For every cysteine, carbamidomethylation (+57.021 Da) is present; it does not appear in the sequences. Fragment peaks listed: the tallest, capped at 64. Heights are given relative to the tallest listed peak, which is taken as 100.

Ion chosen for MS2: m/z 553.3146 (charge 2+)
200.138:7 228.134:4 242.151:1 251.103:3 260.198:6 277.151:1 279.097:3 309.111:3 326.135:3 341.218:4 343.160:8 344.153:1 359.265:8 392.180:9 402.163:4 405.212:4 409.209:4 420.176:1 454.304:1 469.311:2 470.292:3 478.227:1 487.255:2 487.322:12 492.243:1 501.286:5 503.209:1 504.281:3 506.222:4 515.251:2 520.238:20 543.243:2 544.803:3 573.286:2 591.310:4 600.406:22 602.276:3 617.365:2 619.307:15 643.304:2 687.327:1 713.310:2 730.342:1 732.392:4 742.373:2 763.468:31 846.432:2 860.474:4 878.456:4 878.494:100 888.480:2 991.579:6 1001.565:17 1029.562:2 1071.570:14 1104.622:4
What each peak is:
  260.198 y2 +LK
  359.265 y3 +V
  487.322 y4 +Q
  600.406 y5 +L
  763.468 y6 +Y
  878.494 y7 +D
  991.579 y8 +I
  228.134 b2 +NI
  343.160 b3 +D
  506.222 b4 +Y
  619.307 b5 +L
  846.432 b7 +QV
  469.311 y4-H2O
  470.292 y4-NH3
  326.135 b3-NH3
  602.276 b5-NH3
  730.342 b6-NH3
  200.138 a2
  478.227 a4
  591.310 a5
  544.803 precursor-NH3++
  242.151 internal-LQ
  251.103 internal-DY-CO
  277.151 internal-YL
  279.097 internal-DY
  341.218 internal-LQV
  392.180 internal-IDY
  405.212 internal-YLQ
  454.304 internal-LQVL
  504.281 internal-YLQV
  520.238 internal-DYLQ
Top hit: NIDYLQVLK
Confidence: 99%
Mods: none | Chemical formula: C51H84N12O15 | Monoisotopic mass: 1104.6179 Da | Intensity explained: 77% | Cleavages seen: 7 of 8 | Species: Akkermansia muciniphila | Residues whose order the peaks leave open: L8-K9

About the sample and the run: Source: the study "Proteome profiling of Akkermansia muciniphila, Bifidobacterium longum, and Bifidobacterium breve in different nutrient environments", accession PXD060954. Material from Akkermansia muciniphila ATCC BAA-835 was analysed. Sample conditions: strain: ATCC BAA-835; treatment: monoculture; medium: BHI base medium; material: cell pellet; time: 24 h. The proteins were cleaved with trypsin. Analysis was carried out on timsTOF Pro.